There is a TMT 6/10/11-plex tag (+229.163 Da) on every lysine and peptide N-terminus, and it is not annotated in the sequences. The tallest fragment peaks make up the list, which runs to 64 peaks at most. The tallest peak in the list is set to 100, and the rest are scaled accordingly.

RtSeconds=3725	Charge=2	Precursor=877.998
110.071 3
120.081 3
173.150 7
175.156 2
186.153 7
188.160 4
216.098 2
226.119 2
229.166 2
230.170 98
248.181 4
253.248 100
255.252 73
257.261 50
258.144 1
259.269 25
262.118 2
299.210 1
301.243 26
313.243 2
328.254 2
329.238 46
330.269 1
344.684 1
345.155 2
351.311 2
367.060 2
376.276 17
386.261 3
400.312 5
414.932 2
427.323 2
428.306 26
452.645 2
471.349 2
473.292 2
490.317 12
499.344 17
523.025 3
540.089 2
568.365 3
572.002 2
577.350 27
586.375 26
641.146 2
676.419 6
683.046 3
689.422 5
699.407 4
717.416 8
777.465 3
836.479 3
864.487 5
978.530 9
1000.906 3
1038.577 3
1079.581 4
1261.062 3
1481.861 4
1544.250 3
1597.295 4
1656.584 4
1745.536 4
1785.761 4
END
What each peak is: [(230.170, "whole tag"), (329.238, "b1"), (577.350, "y3"), (301.243, "a1"), (586.375, "b4"), (428.306, "b2"), (499.344, "b3"), (376.276, "y1"), (490.317, "y2"), (978.530, "b7"), (717.416, "b5"), (676.419, "y4"), (864.487, "b6"), (400.312, "a2"), (689.422, "a5"), (699.407, "b5-H2O"), (1079.581, "b8"), (777.465, "y5"), (1038.577, "y7"), (568.365, "b4-H2O"), (120.081, "immonium F"), (471.349, "a3"), (473.292, "y2-NH3"), (258.144, "int VAS")]
Assignment: VVASMFNTVSNK
Probability correct: 99%
Mods: only the fixed ones; Molecular formula: C72[13C]8H133N17[15N]2O22S; Theoretical neutral mass: 1753.9802 Da; Matched intensity: 51%; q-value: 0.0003; Organism: Pisum sativum; Neutral mass: 1753.981 Da

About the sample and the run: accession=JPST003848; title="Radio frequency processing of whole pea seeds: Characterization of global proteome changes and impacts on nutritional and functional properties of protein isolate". In terms of species, the sample is from Lathyrus oleraceus subsp. oleraceus. Digest: trypsin. MS used: Q Exactive.